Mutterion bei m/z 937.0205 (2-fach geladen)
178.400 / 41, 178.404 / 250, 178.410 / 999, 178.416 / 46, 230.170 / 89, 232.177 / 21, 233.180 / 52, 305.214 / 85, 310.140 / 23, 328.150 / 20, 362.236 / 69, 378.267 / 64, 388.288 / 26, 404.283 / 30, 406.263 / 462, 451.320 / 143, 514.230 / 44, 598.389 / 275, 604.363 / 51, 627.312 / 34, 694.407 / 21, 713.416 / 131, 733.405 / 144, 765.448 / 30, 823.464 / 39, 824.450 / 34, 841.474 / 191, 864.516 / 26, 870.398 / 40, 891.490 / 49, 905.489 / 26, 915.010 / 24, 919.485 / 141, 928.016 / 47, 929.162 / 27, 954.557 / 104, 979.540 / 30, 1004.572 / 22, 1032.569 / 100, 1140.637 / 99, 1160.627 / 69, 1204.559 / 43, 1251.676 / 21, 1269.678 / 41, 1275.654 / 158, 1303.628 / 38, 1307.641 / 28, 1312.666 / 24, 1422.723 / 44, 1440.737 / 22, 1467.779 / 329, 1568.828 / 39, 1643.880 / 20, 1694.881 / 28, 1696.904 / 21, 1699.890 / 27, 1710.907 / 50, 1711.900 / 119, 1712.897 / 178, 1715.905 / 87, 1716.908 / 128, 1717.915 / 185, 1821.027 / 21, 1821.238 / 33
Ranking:
1) [TMTpro]-TPTEWIQDFK[TMTpro], probability 99%
Calculated monoisotopic mass: 1872.0278 Da
Precursor mass error: -0.7 ppm
Backbone bonds with an ion: 8 of 9
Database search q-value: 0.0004
Protein's organism: Homo sapiens
Observed mass: 1872.026 Da
Annotated peaks: [(406.26, "b(1)"), (1467.78, "y(9)"), (598.39, "y(2)"), (841.47, "y(4)"), (1275.65, "b(8)"), (733.41, "b(4)"), (451.32, "y(1)"), (919.49, "b(5)"), (713.42, "y(3)"), (954.56, "y(5)"), (1032.57, "b(6)"), (1140.64, "y(6)"), (305.21, "cleaved tag"), (1160.63, "b(7)"), (378.27, "a(1)"), (604.36, "b(3)"), (891.49, "a(5)"), (928.02, "prec-H2O++"), (514.23, "int. PTEW"), (1422.72, "b(9)"), (1269.68, "y(7)"), (823.46, "y(4)-H2O"), (627.31, "int. PTEWI"), (824.45, "y(4)-NH3"), (310.14, "int. PTE-H2O"), (1004.57, "a(6)"), (1251.68, "y(7)-H2O"), (328.15, "int. PTE")]

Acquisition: Material from Homo sapiens was analysed. The sample was digested using trypsin. Instrument and fragmentation method: Orbitrap Fusion Lumos, HCD.